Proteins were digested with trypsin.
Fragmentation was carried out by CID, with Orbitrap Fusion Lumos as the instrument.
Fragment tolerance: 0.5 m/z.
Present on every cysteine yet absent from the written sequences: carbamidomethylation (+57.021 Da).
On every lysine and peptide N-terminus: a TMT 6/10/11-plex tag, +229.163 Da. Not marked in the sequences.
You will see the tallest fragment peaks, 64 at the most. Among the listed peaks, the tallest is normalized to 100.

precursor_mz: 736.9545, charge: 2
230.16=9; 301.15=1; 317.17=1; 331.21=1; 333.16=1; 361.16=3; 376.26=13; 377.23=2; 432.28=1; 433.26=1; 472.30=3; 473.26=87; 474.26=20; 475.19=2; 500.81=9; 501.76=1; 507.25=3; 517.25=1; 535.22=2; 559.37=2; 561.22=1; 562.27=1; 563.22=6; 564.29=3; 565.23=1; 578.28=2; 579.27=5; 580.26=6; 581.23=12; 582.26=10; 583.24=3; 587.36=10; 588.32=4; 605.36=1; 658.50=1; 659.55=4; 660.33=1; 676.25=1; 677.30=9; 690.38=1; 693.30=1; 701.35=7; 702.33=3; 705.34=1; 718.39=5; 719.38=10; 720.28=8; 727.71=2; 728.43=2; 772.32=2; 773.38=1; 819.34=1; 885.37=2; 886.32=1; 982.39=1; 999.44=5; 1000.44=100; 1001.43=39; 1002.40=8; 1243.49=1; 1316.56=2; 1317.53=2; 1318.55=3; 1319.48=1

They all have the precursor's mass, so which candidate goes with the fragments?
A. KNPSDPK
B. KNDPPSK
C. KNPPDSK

Chosen: A (KNPSDPK).

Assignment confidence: 90%
Peaks accounted for: 376.26: y1+, 473.26: y2+, 588.32: y3+, 772.32: y5+, 587.36: b1+, 701.35: b2+, 1000.44: b5+, 500.81: b5++, 377.23: y1+ iso1, 474.26: y2+ iso1, 702.33: b2+ iso1, 773.38: y5+ iso1, 1001.43: b5+ iso1